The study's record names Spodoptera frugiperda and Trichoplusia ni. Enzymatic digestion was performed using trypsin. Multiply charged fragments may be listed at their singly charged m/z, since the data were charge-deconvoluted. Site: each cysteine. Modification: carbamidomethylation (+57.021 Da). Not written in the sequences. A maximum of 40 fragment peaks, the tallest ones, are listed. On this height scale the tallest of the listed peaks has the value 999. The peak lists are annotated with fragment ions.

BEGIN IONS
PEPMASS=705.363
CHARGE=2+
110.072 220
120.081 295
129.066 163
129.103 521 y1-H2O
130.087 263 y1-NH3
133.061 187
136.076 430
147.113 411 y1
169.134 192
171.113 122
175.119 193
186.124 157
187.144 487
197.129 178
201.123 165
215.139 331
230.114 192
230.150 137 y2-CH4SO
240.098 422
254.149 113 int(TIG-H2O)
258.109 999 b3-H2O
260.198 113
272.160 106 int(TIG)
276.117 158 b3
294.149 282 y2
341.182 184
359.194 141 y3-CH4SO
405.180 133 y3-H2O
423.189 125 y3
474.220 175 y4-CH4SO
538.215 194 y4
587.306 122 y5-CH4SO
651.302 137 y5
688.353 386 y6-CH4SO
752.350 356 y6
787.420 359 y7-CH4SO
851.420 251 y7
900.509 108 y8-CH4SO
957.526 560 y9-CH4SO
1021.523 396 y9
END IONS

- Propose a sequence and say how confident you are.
  SSTIGLVTLDEM[Oxidation]K
Match confidence: 99%

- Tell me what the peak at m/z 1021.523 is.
  The signal at m/z 1021.523 corresponds to y9, namely the last 9 residues (GLVTLDEMK), charge 1+.

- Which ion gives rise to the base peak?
  m/z 258.109: b3-H2O, the first 3 residues (SST), charge 1+ after loss of water.

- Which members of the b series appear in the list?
  b3.